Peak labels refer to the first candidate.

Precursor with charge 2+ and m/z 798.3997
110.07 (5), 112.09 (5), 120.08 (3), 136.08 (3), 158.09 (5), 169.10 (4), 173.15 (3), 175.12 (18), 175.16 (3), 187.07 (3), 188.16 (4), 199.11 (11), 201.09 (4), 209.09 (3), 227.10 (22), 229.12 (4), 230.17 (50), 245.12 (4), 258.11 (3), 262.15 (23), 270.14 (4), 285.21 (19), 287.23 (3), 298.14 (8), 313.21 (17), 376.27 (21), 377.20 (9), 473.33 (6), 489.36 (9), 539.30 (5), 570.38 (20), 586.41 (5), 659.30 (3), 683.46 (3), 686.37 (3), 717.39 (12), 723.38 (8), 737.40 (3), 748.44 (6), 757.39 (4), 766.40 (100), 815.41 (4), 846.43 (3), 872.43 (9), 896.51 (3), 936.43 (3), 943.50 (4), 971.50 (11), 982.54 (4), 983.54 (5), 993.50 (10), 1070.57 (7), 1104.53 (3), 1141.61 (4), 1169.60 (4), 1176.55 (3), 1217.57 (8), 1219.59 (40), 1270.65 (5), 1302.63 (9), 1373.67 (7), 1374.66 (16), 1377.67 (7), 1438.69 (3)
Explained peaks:
mz,ion
112.09,imm R-17
120.08,imm F
158.09,y1-17
175.12,y1
230.17,tag ion
245.12,y2-17
262.15,y2
377.20,b1
539.30,b3-64
659.30,int(PEFEGV)
686.37,b4-64
717.39,y7
766.40,precursor-64^2
815.41,b5-64
846.43,y8
872.43,b6-64
936.43,b6
971.50,b7-64
993.50,y9
1070.57,b8-64
1104.53,y10-18
1141.61,b9-64
1219.59,y11
1270.65,b10-64
Best candidate: (+229.16)-M(+15.99)PEFEGVVAESR, probability 0.99
Modified residues: a TMT 6/10/11-plex tag on the N-terminus and oxidation on M1
Molecular formula: C66[13C]4H111N16[15N]O23S
Calculated monoisotopic mass: 1594.7864 Da
Mass error: -1.0 ppm
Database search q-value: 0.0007
Protein's organism: Chlamydomonas reinhardtii
Observed mass: 1594.785 Da

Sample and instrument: Source species: Chlamydomonas reinhardtii. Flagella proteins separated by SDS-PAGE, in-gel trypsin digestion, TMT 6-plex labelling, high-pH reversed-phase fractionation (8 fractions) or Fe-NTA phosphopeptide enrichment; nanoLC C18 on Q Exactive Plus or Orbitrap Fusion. Sample details: method: TMT 6-plex, Q Exactive Plus. Digestion protease: trypsin. The fragments were produced by HCD.